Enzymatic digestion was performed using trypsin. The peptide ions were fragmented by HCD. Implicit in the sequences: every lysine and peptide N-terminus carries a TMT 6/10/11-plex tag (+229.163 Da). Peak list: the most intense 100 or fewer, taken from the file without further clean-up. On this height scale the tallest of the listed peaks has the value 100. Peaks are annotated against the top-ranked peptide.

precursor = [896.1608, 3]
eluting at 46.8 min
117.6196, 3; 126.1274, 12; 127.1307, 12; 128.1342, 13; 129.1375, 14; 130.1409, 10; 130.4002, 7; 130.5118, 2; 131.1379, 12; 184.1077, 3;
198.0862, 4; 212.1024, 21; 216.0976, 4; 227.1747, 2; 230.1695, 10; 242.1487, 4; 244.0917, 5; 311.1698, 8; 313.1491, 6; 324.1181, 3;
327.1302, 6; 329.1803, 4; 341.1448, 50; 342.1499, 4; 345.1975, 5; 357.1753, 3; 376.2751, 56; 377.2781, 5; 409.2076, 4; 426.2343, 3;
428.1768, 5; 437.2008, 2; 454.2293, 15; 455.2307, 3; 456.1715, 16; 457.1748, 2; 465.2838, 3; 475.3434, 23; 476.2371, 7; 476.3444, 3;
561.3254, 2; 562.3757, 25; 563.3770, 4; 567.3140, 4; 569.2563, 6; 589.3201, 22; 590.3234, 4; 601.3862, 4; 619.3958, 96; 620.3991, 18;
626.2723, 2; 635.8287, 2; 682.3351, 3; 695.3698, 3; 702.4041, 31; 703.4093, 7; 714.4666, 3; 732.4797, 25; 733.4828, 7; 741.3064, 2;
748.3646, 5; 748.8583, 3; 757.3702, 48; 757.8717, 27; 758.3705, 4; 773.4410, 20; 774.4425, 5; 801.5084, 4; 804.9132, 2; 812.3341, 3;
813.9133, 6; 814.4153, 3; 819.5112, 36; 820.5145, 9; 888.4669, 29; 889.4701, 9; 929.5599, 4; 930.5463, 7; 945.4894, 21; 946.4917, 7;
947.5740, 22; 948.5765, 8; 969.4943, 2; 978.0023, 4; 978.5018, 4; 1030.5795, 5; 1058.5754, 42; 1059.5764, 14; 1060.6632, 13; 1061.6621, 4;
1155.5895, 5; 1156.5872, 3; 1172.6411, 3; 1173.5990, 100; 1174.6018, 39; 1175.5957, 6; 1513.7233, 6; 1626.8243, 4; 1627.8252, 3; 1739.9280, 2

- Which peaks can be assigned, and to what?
  376.2751,y1
475.3434,y2
562.3757,y3
619.3958,y4
732.4797,y5
819.5112,y6
947.5740,y7
1060.6632,y8
345.1975,b1
476.2371,b2
589.3201,b3
702.4041,b4
773.4410,b5
888.4669,b6
945.4894,b7
1058.5754,b8
1173.5990,b9
1626.8243,b13
601.3862,y4-H2O
714.4666,y5-H2O
801.5084,y6-H2O
929.5599,y7-H2O
930.5463,y7-NH3
465.2838,y7-H2O++
1155.5895,b9-H2O
561.3254,a3
1030.5795,a8
184.1077,int(PN-CO)
198.0862,int(QS-H2O)
212.1024,int(PN)
216.0976,int(QS)
227.1747,int(LI)
242.1487,int(LQ)
244.0917,int(NE)
311.1698,int(LQS-H2O)
327.1302,int(DPN)
329.1803,int(LQS)
341.1448,int(PNE)
357.1753,int(NEL)
454.2293,int(PNEL)
456.1715,int(DPNE)
567.3140,int(PNELL)
695.3698,int(PNELLQ)
230.1695,cleaved tag
126.1274,reporter
127.1307,reporter
128.1342,reporter
129.1375,reporter
130.1409,reporter
131.1379,reporter
342.1499,int(PNE) 13C
377.2781,y1 13C
455.2307,int(PNEL) 13C
457.1748,int(DPNE) 13C
476.3444,y2 13C
563.3770,y3 13C
590.3234,b3 13C
620.3991,y4 13C
703.4093,b4 13C
733.4828,y5 13C
774.4425,b5 13C
820.5145,y6 13C
889.4701,b6 13C
946.4917,b7 13C
948.5765,y7 13C
1059.5764,b8 13C
1061.6621,y8 13C
1156.5872,b9-H2O 13C
1174.6018,b9 13C
1175.5957,b9 13C2
1627.8252,b13 13C

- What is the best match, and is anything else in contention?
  {"DMLIADGIDPNELLQSLGSVK": "good"}

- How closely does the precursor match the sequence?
  The calculated m/z equals 896.1628; accordingly, the error equals -2.2 ppm.

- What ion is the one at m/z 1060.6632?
  The peak at m/z 1060.6632 is the ion y8, which here means the last 8 residues (LQSLGSVK), charge 1+.